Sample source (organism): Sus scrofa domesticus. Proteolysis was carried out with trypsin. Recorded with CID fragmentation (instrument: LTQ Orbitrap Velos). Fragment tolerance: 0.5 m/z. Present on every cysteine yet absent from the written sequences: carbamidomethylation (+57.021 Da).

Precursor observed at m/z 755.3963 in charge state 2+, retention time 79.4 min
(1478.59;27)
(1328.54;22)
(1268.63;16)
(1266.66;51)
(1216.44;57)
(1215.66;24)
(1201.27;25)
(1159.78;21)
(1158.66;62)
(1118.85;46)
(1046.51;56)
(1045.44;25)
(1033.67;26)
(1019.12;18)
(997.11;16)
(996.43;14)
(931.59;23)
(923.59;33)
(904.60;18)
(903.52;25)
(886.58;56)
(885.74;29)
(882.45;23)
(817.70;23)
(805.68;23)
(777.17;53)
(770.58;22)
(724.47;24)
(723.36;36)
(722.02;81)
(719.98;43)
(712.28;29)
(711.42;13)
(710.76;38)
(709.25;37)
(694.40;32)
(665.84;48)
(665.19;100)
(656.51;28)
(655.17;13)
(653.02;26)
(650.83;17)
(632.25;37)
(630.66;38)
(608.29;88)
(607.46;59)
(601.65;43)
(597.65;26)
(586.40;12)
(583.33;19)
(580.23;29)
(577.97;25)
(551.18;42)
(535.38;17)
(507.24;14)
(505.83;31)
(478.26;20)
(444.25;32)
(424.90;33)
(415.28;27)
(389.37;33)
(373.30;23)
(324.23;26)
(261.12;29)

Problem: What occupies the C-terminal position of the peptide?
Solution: The residue is tyrosine (Y).

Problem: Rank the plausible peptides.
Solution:
1. KYDAEPIDIIGLY, probability 0.99

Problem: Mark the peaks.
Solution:
- 903.52: y8
- 478.26: b4
- 607.46: b5 +E
- 1045.44: b9
- 1158.66: b10 +I
- 1215.66: b11 +G
- 608.29: b11^2
- 1328.54: b12 +L
- 904.60: y8 M+1
- 1159.78: b10 M+1